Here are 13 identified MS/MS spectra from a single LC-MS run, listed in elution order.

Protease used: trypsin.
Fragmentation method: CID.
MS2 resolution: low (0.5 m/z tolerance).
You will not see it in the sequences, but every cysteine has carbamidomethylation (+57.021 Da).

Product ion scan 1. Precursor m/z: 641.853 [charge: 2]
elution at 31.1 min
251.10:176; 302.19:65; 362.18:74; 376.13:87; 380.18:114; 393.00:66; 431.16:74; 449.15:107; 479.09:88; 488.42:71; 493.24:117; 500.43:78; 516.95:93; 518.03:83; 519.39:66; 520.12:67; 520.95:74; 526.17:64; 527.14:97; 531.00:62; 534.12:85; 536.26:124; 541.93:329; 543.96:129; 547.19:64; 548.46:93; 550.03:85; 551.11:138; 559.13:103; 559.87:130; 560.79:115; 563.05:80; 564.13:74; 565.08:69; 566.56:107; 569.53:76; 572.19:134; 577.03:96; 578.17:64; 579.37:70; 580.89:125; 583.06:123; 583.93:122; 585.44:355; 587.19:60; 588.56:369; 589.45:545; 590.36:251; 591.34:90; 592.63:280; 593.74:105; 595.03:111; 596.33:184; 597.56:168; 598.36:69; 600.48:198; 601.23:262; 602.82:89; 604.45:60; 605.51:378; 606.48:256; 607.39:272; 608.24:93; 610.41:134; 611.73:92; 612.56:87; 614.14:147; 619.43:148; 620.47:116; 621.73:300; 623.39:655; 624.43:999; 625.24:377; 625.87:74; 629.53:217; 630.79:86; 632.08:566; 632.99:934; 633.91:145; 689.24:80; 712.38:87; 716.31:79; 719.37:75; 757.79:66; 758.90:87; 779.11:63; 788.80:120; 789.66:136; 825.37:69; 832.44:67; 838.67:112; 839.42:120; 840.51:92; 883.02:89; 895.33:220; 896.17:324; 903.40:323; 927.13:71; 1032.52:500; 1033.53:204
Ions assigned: precursor-H2O^2+ (632.99); y9 (1032.52); y10^2+ (585.44); y8 (903.40); y9 M+1 (1033.53); b2 (251.10); b3 (380.18); y9^2+ (516.95); y3 (376.13); y6 (719.37); b3-H2O (362.18); y7 (832.44)
Sequence: LHEALETITQK (prob. 0.99)
Observed mass: 1281.691 Da

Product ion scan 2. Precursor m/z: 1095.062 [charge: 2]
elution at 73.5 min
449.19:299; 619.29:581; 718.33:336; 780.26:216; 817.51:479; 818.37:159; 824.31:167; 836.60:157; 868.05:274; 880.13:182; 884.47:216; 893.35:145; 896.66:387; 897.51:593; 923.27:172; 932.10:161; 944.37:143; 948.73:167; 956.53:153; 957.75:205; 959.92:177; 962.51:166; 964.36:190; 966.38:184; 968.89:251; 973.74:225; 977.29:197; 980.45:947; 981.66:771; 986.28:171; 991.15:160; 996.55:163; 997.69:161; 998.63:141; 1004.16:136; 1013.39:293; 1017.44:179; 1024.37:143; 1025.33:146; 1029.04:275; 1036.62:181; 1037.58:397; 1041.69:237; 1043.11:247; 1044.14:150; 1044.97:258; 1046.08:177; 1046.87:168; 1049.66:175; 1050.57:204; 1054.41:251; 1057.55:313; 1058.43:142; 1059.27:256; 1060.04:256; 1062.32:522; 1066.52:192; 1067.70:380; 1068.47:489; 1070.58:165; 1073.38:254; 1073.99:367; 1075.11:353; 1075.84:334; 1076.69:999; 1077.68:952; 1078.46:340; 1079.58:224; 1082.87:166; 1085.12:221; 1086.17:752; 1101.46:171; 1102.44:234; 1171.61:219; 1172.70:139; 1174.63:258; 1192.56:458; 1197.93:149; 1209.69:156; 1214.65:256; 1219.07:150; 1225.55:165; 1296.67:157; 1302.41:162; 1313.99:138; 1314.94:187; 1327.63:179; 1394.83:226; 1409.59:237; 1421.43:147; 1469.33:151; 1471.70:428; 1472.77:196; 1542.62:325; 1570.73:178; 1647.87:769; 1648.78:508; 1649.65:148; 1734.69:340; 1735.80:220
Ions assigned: precursor-H2O^2+ (1086.17); a5 (619.29); y13 (1471.70); b6 (718.33); y14 (1542.62); y10 (1214.65); b13 (1409.59); y6 (780.26); y13 M+1 (1472.77); y8 (964.36); y11 (1327.63); y9 (1101.46); b10-H2O (1070.58); b11 (1225.55); y15^2+ (836.60); b12 (1296.67); y7 (893.35)
Sequence: LYQLEAGSIIHALCFSPNR (prob. 0.90)
Observed mass: 2188.109 Da

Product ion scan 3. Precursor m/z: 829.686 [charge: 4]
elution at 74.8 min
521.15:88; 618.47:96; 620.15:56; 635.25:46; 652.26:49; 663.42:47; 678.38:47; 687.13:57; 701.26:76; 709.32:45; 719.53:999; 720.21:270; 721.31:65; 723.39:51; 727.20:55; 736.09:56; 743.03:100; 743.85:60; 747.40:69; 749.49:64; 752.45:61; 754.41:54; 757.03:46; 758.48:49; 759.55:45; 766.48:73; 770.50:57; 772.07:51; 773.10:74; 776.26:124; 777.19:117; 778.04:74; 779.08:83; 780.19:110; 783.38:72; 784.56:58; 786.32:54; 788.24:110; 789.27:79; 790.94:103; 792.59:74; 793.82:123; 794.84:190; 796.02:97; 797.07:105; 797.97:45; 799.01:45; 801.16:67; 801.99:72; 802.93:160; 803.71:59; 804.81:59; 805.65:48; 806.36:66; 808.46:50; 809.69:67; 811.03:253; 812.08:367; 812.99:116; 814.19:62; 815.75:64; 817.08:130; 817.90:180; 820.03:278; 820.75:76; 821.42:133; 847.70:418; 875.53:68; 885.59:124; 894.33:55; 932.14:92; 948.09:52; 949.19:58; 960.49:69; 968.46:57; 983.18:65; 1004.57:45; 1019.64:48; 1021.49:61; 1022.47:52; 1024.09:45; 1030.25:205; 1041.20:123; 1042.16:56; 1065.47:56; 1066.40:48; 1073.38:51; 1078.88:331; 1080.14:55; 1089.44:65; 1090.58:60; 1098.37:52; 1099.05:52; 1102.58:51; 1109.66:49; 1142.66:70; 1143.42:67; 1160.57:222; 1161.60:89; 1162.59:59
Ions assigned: y20^3+ (719.53); y24^3+ (847.70); y20^2+ (1078.88); y15^2+ (811.03); b11 (1160.57); y19^2+ (1030.25); b7 (776.26); b19^2+ or y10 (1041.20); y12^2+ (618.47); y17^2+ (932.14); b11 M+1 (1161.60); y10^2+ (521.15); y7 (701.26)
Sequence: VGTYIELPSEAPPVIEDNRPPPGWPSSGIIK (prob. 0.90)
Observed mass: 3314.715 Da

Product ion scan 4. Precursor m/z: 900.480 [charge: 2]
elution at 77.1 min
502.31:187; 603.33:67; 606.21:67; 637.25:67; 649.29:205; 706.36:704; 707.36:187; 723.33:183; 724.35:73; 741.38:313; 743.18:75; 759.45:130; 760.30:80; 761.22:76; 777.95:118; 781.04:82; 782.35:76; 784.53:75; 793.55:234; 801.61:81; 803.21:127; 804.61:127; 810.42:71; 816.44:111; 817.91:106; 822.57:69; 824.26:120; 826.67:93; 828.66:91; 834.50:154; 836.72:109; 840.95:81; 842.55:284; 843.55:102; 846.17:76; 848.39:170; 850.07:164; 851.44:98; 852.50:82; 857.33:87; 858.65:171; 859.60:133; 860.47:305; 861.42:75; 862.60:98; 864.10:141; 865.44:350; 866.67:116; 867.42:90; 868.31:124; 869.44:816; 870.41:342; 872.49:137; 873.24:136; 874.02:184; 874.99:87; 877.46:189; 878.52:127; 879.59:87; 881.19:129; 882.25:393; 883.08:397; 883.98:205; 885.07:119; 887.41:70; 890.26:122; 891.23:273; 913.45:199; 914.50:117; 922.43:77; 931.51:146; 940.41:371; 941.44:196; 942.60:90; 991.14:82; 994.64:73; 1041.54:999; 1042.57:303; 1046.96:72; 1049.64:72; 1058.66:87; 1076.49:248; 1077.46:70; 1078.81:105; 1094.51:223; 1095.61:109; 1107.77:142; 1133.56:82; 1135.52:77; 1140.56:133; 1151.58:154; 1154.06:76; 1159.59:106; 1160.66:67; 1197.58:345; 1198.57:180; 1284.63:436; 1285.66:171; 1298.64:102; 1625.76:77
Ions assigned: y9 (1041.54); y7 (869.44); y6 (706.36); y12 (1284.63); y8 (940.41); y11 (1197.58); y7 M+1 (870.41); b8-H2O (741.38); b9 (860.47); y9 M+1 (1042.57); b11-H2O (1076.49); y15^2+ (793.55); b11 (1094.51); y5 (649.29); b10-H2O (913.45); y8 M+1 (941.44); y6 M+1 (707.36); y4 (502.31); y11 M+1 (1198.57); y12 M+1 (1285.66); y16^2+ (850.07); b12 (1151.58); b10 (931.51); y10 (1140.56); b8 (759.45); b10-H2O M+1 (914.50); b11 M+1 (1095.61); b13 (1298.64); y7-H2O (851.44); b12-H2O (1133.56); b8 M+1 (760.30); b16 (1625.76); y8-H2O (922.43); b9 M+1 (861.42); y15-H2O^2+ (784.53); b11-H2O M+1 (1077.46); b6 (603.33)
Sequence: TLTSLSGVTAYGFDLVR (prob. 0.99)
Observed mass: 1798.945 Da

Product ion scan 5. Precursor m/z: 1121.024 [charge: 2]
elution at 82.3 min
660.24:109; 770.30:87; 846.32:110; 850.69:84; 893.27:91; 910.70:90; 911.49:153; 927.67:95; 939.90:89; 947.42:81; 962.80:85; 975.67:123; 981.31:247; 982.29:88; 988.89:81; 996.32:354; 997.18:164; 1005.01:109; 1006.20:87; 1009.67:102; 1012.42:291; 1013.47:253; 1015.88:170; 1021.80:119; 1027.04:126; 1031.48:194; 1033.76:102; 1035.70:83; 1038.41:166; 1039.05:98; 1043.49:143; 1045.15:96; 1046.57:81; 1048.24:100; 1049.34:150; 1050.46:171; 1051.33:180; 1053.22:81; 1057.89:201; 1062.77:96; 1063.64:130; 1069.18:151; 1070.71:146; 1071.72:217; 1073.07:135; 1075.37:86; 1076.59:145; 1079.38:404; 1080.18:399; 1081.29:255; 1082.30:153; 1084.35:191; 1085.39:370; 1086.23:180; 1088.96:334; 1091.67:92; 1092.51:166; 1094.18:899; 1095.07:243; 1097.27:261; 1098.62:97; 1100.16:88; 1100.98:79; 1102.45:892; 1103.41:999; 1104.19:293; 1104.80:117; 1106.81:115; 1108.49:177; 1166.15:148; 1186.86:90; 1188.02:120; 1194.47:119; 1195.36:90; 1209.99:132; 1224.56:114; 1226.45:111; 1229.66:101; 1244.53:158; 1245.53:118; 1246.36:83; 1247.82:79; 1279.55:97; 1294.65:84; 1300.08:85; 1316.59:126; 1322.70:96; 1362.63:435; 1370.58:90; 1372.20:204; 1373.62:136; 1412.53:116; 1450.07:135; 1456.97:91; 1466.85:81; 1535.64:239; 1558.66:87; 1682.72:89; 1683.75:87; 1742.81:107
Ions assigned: y8 (996.32); y9 (1097.27); y12 (1535.64); y8 M+1 (997.18); y10 (1244.53); y17^2+ (1027.04); y13 (1682.72); y6 (770.30); b14 (1558.66); y13 M+1 (1683.75)
Sequence: STGISLFYQM(+15.99)TPESLEMYK (prob. 0.90)
Observed mass: 2240.033 Da

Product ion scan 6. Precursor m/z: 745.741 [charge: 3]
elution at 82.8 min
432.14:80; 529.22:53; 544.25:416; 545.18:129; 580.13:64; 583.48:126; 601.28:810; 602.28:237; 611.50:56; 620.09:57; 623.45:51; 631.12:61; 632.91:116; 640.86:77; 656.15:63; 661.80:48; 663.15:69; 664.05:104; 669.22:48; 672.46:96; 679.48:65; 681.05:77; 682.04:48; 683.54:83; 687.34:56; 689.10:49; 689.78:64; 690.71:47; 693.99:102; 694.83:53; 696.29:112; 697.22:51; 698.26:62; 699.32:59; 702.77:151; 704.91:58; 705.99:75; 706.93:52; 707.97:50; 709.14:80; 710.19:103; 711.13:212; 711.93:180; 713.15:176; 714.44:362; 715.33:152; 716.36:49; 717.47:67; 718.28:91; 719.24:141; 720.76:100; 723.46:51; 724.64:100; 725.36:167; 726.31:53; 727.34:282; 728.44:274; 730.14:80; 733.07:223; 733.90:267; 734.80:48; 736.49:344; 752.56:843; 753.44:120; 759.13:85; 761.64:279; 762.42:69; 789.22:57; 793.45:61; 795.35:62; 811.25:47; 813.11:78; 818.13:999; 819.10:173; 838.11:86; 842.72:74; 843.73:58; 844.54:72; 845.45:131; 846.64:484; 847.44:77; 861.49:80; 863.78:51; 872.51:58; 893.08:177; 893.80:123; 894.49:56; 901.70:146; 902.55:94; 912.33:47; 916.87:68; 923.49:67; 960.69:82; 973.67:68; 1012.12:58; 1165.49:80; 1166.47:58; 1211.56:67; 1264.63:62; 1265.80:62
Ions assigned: b17^2+ (818.13); b16-H2O^2+ (752.56); y6 (601.28); b18^2+ (846.64); y5 (544.25); y7 (714.44); b16^2+ (761.64); y6 M+1 (602.28); y7 M+1 (715.33); y5 M+1 (545.18); b12^2+ (583.48); b13^2+ (632.91); y7-H2O (696.29); y15^2+ (720.76); b12 (1165.49); b13 (1264.63); b13 M+1 (1265.80); b12 M+1 (1166.47); y7-H2O M+1 (697.22)
Sequence: TGINPAQIGDVVVGTVLGPGSQR (prob. 0.90)
Observed mass: 2234.201 Da

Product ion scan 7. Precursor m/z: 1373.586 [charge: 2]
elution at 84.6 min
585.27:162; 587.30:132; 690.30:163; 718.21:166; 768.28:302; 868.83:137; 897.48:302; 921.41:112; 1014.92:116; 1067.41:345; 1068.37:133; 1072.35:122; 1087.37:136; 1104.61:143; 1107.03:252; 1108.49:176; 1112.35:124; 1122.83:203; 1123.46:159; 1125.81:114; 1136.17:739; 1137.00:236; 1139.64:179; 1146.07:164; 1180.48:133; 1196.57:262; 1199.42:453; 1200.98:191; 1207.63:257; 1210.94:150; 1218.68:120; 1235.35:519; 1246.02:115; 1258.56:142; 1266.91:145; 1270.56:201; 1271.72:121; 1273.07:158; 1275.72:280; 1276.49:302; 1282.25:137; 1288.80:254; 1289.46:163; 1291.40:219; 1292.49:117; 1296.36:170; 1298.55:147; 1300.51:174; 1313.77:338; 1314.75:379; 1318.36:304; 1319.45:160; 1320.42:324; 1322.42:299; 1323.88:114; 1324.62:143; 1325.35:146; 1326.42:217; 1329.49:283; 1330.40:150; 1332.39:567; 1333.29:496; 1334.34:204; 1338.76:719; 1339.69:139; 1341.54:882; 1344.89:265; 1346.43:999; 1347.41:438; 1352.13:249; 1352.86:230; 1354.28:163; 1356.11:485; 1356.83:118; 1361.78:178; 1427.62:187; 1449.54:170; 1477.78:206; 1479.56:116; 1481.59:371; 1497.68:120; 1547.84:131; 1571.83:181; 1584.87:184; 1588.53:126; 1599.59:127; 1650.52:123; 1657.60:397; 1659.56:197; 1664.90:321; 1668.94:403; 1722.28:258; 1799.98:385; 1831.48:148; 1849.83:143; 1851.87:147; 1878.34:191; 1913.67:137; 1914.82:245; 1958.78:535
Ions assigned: y19^2+ (1136.17); y14 (1668.94); y15 (1799.98); y9 (1067.41); y7 (897.48); y6 (768.28); y10 (1196.57); b17 (1849.83); y9 M+1 (1068.37)
Sequence: TESSAPIFNMDDIEEGIEGYEDER (prob. 0.90)
Observed mass: 2745.157 Da

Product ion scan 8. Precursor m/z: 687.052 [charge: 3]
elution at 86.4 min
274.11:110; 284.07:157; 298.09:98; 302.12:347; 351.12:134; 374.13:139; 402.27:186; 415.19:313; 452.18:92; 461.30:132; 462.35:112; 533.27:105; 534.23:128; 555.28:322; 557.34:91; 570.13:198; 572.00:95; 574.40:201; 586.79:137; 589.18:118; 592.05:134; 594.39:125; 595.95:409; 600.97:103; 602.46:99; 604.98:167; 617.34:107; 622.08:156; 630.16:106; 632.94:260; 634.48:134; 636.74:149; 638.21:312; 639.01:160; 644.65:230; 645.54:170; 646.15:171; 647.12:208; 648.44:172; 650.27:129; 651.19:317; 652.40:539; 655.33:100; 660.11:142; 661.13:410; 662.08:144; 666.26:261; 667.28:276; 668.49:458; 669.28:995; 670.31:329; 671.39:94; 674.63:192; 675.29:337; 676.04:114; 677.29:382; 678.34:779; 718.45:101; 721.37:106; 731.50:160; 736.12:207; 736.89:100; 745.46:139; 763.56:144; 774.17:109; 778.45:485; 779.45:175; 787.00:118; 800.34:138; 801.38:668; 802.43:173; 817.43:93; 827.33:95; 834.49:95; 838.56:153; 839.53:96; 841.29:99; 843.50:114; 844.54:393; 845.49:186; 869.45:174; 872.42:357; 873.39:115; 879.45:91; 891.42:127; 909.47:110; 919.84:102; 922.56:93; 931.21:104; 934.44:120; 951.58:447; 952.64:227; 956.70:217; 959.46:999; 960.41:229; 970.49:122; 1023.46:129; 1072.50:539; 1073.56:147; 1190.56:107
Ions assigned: b7 (669.28); y12^2+ (652.40); y7 (778.45); b14-H2O^2+ (661.13); y11^2+ (595.95); b7 M+1 (670.31); y5 (574.40); y7 M+1 (779.45); b9 (869.45); y14^2+ (745.46); y3 (374.13); b12^2+ (592.05); y4 (461.30); b17^2+ (843.50); y11 (1190.56); y6 (721.37)
Sequence: LASNALVSLPDTVGFLSNLK (prob. 0.99)
Observed mass: 2058.134 Da

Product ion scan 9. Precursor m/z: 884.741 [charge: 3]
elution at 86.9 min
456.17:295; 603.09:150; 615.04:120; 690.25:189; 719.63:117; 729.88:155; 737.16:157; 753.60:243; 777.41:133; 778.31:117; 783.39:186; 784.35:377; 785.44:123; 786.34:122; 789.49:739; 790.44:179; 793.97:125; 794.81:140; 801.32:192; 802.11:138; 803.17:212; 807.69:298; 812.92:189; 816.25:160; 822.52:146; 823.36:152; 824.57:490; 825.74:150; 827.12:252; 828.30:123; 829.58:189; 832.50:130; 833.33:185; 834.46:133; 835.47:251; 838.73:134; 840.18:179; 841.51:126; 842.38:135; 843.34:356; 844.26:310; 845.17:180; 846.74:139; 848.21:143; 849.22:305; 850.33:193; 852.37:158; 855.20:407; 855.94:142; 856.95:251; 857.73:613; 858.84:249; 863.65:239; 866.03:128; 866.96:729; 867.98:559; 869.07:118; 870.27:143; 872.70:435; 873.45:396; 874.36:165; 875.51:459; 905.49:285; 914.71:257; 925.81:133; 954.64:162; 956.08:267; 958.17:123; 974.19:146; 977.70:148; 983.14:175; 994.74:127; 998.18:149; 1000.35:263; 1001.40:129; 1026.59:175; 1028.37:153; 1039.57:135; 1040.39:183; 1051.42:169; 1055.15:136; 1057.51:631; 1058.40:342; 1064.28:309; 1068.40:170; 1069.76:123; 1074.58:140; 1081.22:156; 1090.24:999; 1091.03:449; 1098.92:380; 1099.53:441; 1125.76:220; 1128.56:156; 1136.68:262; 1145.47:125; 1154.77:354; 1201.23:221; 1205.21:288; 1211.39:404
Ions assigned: y10 (1057.51); b8 (824.57); y21^2+ (1098.92); y7 (784.35); b21^2+ (1064.28); b4 (456.17); y9 (1000.35); b16^2+ (827.12); y10-NH3 or b10-H2O (1040.39); y11 (1128.56); b8 M+1 (825.74); y9 M+1 (1001.40); y16^2+ (841.51); b22^2+ (1145.47); y7 M+1 (785.44)
Sequence: VNLEPDGVFSFFATAGTDGNSYESK (prob. 0.90)
Observed mass: 2651.201 Da

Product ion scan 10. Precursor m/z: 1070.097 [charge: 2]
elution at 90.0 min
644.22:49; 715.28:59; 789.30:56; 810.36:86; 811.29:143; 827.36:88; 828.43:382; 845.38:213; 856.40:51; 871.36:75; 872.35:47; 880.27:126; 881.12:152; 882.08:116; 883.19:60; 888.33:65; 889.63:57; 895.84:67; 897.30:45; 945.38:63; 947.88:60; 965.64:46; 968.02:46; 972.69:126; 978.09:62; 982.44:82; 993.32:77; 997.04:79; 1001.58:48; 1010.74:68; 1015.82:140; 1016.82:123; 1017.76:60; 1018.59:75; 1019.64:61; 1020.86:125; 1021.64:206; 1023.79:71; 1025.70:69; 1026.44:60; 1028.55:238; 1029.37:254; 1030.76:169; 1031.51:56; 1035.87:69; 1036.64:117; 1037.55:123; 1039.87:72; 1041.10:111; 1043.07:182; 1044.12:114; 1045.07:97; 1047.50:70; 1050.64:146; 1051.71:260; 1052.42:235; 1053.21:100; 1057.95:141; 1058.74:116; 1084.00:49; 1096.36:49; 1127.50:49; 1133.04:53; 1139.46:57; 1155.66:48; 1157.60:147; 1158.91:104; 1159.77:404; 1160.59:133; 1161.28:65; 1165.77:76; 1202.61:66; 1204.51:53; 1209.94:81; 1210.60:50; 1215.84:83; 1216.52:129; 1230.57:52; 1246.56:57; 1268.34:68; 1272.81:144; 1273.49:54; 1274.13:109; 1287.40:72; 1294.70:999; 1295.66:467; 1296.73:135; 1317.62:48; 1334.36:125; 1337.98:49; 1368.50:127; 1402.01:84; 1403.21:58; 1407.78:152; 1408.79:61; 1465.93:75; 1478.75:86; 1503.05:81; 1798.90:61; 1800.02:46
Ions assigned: y12 (1294.70); y12 M+1 (1295.66); b8-NH3 (828.43); b8 (845.38); y13 (1407.78); b10-H2O (1037.55); b8-H2O (827.36); y14 (1478.75); b11 (1202.61); y13 M+1 (1408.79); b17 (1798.90); b7-NH3 (715.28); b6-NH3 (644.22); b17 M+1 (1800.02)
Sequence: NTFANLAIPLFSIAEPVPPK (prob. 0.90)
Observed mass: 2138.179 Da

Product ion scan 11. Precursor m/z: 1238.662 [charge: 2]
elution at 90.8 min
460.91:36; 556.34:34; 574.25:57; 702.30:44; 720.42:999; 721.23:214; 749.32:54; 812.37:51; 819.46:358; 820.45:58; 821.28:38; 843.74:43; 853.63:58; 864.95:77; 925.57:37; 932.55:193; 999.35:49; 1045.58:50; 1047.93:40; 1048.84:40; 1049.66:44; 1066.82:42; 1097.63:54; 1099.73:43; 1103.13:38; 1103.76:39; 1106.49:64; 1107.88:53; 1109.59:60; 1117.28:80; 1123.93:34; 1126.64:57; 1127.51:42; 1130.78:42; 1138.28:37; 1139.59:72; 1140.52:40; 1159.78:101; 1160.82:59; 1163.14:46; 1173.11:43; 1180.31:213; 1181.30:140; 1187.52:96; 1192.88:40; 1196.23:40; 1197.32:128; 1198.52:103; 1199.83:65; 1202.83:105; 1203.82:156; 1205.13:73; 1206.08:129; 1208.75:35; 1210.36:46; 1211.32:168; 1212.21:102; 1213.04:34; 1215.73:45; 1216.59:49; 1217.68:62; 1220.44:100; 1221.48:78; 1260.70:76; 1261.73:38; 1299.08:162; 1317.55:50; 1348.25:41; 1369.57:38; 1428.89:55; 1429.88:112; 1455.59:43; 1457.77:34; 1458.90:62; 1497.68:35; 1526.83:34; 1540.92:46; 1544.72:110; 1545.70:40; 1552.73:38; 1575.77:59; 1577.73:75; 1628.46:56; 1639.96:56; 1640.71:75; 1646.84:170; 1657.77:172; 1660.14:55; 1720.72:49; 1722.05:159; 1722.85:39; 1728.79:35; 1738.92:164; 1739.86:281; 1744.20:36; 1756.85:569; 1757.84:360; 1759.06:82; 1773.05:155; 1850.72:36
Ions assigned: y6 (720.42); b17 (1756.85); b17 M+1 (1757.84); y7 (819.46); b17-NH3 (1739.86); y6 M+1 (721.23); y8 (932.55); b16 (1657.77); y15 (1646.84); b17-H2O (1738.92); b15 (1544.72); y10 (1159.78); y11 (1260.70); b16-NH3 (1640.71); y14 (1575.77); y10 M+1 (1160.82); y7 M+1 (820.45); b8-H2O (812.37); y9 (1045.58); b13 (1317.55); b12 (1216.59); b10-NH3 (999.35); y6-H2O (702.30); b15 M+1 (1545.70); y11 M+1 (1261.73); b15-H2O (1526.83)
Sequence: SLTNDVTVADTVTNIIVPTFDIK (prob. 0.90)
Observed mass: 2475.309 Da

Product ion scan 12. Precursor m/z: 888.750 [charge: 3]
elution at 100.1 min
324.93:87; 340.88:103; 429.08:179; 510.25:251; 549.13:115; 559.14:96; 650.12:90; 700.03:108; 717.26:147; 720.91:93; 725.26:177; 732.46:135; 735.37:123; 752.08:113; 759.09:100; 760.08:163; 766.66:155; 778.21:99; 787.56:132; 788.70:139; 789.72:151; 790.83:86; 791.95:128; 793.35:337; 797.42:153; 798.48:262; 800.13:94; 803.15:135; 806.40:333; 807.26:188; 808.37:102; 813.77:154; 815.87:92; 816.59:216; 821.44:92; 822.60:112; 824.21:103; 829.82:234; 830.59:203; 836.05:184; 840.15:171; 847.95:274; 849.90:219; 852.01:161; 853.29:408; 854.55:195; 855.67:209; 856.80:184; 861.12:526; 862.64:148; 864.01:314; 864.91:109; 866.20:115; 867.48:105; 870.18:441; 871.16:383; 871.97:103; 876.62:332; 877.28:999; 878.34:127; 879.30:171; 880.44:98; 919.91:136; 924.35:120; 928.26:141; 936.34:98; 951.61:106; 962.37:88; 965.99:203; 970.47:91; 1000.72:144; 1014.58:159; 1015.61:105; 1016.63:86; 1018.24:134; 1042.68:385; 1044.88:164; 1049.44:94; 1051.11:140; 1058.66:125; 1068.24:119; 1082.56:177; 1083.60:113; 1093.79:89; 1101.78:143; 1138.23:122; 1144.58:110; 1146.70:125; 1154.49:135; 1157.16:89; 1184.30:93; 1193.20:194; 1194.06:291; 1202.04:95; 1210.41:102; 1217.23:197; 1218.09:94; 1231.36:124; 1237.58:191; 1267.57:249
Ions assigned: y14^2+ (793.35); y10 (1082.56); b8 (717.26); b15^2+ (791.95); y21^2+ (1146.70); b20^2+ (1058.66); b14^2+ (735.37); y8 (924.35); y5 (549.13); y10 M+1 (1083.60); b6 (559.14); b23^2+ (1202.04)
Sequence: TLSAGESAAEYFELLGTM(+15.99)IDSEASR (prob. 0.90)
Observed mass: 2663.228 Da

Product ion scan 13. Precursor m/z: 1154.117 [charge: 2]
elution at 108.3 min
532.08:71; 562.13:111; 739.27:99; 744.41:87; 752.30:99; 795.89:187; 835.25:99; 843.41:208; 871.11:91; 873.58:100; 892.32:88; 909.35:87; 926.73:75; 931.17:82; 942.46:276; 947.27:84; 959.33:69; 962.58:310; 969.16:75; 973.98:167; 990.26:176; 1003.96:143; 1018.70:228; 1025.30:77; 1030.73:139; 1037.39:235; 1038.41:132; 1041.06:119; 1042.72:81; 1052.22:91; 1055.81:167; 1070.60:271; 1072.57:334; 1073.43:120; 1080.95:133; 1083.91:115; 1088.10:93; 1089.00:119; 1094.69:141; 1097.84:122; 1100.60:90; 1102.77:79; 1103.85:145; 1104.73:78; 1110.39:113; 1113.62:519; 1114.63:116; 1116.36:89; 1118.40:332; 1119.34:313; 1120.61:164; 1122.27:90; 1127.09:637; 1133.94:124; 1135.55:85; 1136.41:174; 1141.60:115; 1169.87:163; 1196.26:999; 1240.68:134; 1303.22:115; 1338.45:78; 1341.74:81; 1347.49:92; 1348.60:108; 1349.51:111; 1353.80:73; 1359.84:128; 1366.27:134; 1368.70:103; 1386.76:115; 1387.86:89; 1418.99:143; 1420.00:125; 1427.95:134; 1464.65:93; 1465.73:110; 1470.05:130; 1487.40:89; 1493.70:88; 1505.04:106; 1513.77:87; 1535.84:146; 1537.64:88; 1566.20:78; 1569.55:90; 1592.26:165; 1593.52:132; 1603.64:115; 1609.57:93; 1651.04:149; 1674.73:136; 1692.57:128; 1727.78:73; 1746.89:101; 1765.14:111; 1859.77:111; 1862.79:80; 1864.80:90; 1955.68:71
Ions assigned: y9 (942.46); y8 (843.41); y10 (1055.81); b10-H2O (1120.61); y11 (1169.87); y12 (1240.68); y20^2+ (1097.84); y19^2+ (1041.06); b12-NH3 M+1 (1349.51); b12-NH3 (1348.60); b16-NH3 or y16-NH3 (1746.89); b13 (1464.65); y7 (744.41); b17 (1862.79)
Sequence: LITTDDNFFANLVVEAVQAVK (prob. 0.99)
Observed mass: 2306.219 Da